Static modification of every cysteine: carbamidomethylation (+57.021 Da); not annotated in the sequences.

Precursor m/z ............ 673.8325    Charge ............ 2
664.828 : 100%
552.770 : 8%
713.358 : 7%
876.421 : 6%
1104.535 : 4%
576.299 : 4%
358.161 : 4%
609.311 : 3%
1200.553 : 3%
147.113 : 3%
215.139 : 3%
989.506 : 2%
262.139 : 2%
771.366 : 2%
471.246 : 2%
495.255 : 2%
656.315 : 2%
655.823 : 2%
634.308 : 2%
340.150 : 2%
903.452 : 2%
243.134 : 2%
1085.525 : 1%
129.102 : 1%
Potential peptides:
  ELDLYHSNLDK - 0.99
Modified residues: none
Elemental formula: C59H91N15O21
Precursor error: -0.7 ppm
Bond coverage: 8 of 10
Residues whose order the peaks leave open: S7-L9
Interpreted peaks: parent-H2O^2+ at 664.828; y9^2+ at 552.770; y6 at 713.358; y7 at 876.421; y9 at 1104.535; y5 at 576.299; b3 at 358.161; y10^2+ at 609.311; b10 at 1200.553; y1 at 147.113; a2 at 215.139; y8 at 989.506; y2 at 262.139; b6 at 771.366; b4 at 471.246; y8^2+ at 495.255; b5 at 634.308; b3-H2O at 340.150; b2 at 243.134; b9 at 1085.525; y1-H2O at 129.102

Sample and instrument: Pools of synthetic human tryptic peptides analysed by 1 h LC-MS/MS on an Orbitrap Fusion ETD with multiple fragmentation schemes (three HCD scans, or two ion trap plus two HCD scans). Recorded for this sample: run type: standard. The experiment used HCD for fragmentation. The peptides are synthetic standards.